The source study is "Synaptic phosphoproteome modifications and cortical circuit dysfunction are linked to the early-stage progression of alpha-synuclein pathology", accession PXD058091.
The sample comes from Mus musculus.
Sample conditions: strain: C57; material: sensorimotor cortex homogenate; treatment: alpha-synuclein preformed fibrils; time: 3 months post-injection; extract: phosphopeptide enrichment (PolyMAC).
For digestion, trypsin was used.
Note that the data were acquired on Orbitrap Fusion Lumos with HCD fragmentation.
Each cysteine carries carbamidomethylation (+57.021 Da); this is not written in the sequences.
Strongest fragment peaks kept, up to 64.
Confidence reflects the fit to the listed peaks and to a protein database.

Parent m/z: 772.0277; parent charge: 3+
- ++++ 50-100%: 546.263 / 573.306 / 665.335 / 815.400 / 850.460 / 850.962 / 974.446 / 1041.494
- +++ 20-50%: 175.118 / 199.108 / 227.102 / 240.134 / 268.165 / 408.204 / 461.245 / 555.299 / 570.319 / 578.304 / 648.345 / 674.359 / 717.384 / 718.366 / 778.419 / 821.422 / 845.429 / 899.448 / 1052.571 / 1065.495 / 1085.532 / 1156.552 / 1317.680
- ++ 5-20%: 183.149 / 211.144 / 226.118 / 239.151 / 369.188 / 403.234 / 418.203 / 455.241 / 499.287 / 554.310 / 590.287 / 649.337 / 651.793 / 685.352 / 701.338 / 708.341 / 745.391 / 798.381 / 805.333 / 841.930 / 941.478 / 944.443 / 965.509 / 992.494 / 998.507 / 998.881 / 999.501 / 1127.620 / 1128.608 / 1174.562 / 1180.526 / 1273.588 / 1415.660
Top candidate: QKFNS(ph)LDKGMSGYLSGFQAR - 0.99
Chemical formula: C98H153N28O33PS
Calculated mass: 2313.0613 Da
Mass error: -0.0 ppm
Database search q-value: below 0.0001
Measured neutral mass: 2313.061 Da
Order not shown by the fragments: Q1-S5, L6-D7, G9-M10, G16-A19
Marked peaks: y1 = 175.118, b2-H2O = 239.151, b2-NH3 = 240.134, b7-H3PO4²⁺ = 408.204, y5 = 578.304, y6 = 665.335, y13²⁺ = 701.338, y7 = 778.419, y15²⁺ = 815.400, y8 = 941.478, y9 = 998.507, y10 = 1085.532, y12 = 1273.588